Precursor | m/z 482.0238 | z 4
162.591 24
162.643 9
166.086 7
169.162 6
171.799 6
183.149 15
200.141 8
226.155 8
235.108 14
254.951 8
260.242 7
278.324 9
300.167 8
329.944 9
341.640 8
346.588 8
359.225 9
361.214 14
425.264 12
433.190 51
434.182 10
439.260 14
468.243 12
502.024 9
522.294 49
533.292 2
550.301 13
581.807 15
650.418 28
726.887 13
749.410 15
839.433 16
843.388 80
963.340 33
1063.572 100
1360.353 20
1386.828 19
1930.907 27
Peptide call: KPPTKDPLADLNIKDFL
How sure: fairly high
Lower-ranked matches: -
Molecular formula: C89H145N21O26
Precursor error: -0.5 ppm
Bond coverage: 5 of 16
Neutral mass: 1924.066 Da
Assignments:
522.294  y_4
749.410  y_6 +NI
226.155  b_2 +KP
439.260  b_8++
1063.572  b_10 +AD

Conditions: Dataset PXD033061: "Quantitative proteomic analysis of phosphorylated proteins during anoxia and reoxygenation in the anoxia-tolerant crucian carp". The sample derives from Carassius carassius. Sample conditions: material: brain; extract: phosphopeptides (TiO2 enrichment). Cleaved with trypsin. Instrument for these spectra: Q Exactive.